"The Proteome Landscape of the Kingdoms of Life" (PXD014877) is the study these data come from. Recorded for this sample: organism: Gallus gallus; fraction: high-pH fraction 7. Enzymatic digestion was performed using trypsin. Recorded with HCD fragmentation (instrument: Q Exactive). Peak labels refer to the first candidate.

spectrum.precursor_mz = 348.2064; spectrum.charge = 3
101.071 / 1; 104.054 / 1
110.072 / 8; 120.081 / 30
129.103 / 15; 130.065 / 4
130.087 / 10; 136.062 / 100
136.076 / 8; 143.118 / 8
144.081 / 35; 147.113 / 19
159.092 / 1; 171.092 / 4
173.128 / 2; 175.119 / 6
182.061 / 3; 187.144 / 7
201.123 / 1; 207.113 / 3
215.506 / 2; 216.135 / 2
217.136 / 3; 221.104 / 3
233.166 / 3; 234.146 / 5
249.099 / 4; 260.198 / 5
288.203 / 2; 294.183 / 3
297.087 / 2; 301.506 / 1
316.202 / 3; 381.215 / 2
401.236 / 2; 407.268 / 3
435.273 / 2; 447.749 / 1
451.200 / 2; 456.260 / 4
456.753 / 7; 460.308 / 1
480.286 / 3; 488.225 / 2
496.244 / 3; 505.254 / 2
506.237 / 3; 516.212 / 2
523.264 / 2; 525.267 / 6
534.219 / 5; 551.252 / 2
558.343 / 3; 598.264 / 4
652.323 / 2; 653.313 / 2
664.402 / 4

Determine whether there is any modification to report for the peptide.
None to report.

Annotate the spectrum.
mz,ion
147.113,y1
260.198,y2
407.268,y3
664.402,y6
401.236,y7++
523.264,b5
129.103,y1-H2O
130.087,y1-NH3
456.260,y8-H2O++
456.753,y8-NH3++
505.254,b5-H2O
506.237,b5-NH3
101.071,imm(Q)
110.072,imm(H)
120.081,imm(F)

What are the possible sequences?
{"LQHGSLFLK": "99%"}